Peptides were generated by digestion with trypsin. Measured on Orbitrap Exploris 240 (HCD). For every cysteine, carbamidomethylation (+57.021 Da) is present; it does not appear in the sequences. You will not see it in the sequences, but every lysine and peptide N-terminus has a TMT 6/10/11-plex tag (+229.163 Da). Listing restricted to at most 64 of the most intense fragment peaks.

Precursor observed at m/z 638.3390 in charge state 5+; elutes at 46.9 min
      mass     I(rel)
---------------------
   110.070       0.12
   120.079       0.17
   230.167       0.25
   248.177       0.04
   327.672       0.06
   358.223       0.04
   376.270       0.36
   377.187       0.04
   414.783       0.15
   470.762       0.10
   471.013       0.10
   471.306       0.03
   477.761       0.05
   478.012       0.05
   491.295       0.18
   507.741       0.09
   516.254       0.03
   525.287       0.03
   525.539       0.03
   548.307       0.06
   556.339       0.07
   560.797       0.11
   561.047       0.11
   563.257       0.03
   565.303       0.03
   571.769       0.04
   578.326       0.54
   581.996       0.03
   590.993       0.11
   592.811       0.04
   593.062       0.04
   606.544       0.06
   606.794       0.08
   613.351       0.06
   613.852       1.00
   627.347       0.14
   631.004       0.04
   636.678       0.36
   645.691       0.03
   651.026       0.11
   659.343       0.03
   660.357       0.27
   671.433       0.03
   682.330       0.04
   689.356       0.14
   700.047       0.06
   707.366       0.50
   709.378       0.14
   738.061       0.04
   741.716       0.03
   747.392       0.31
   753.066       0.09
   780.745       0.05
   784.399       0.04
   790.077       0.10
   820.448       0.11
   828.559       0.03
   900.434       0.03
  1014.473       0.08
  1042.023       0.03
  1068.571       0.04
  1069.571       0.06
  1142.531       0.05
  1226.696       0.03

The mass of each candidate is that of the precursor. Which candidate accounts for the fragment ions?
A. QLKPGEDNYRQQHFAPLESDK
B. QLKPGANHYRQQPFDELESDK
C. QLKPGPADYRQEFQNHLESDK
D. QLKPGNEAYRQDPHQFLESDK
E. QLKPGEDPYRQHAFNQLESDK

E, peptide QLKPGEDPYRQHAFNQLESDK.

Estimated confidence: 0.99
Ions assigned: immonium H = 110.07, immonium F = 120.08, tag ion = 230.17, b1 = 358.22, y1 = 376.27, b3++ = 414.78, b2 = 471.31, y2 = 491.30, b10+++ = 548.31, b6++ = 556.34, y3 = 578.33, b11+++ = 590.99, b7++ = 613.85, b12+++ = 636.68, b13+++ = 660.36, int PYRQH = 682.33, y4-H2O = 689.36, y4 = 707.37, b14+++ = 709.38, b15+++ = 747.39, b16+++ = 790.08, y5 = 820.45, b3 = 828.56, b7 = 1226.70